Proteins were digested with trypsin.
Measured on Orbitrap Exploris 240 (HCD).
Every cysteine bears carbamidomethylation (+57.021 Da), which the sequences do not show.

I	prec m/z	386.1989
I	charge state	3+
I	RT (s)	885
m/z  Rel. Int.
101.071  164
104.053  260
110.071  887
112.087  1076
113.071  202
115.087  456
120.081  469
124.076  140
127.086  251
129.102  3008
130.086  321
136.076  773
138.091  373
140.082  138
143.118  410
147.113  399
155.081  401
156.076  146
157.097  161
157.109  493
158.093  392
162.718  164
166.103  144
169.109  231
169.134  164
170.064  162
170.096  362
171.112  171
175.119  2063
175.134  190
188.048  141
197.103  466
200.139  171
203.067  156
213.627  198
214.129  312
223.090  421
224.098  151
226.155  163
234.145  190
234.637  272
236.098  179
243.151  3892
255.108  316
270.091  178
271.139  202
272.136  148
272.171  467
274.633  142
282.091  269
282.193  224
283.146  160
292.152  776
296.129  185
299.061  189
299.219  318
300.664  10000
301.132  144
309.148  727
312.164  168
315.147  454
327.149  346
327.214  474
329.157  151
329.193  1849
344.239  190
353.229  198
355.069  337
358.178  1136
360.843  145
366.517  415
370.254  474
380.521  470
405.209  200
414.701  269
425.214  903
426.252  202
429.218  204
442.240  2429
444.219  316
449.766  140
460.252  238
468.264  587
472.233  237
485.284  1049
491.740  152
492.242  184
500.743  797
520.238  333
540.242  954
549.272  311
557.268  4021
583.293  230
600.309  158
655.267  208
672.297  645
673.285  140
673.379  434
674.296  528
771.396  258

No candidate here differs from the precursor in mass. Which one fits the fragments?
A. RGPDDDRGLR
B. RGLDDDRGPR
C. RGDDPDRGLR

Candidate B, RGLDDDRGPR. Matching b and y ions: 5 for A, 15 for B and 6 for C.

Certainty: 99%
Identified fragments: {"175.119": "y(1)", "272.171": "y(2)", "329.193": "y(3)", "243.151": "y(4) 2+", "300.664": "y(5) 2+", "358.178": "y(6) 2+", "472.233": "y(8) 2+", "500.743": "y(9) 2+", "214.129": "b(2)", "327.214": "b(3)", "442.240": "b(4)", "557.268": "b(5)", "672.297": "b(6)", "414.701": "b(7) 2+", "491.740": "b(9) 2+", "157.109": "y(1)-H2O", "158.093": "y(1)-NH3", "312.164": "y(3)-NH3", "468.264": "y(4)-NH3", "234.637": "y(4)-NH3 2+", "583.293": "y(5)-NH3", "292.152": "y(5)-NH3 2+", "197.103": "b(2)-NH3", "425.214": "b(4)-NH3", "540.242": "b(5)-NH3", "655.267": "b(6)-NH3", "299.219": "a(3)", "380.521": "precursor-NH3 3+", "127.086": "GP-CO internal", "143.118": "GL-CO internal", "155.081": "GP internal", "171.112": "GL internal", "272.136": "DR internal", "329.157": "DRG internal", "112.087": "imm R-NH3", "492.242": "b(9) 2+ isotope"}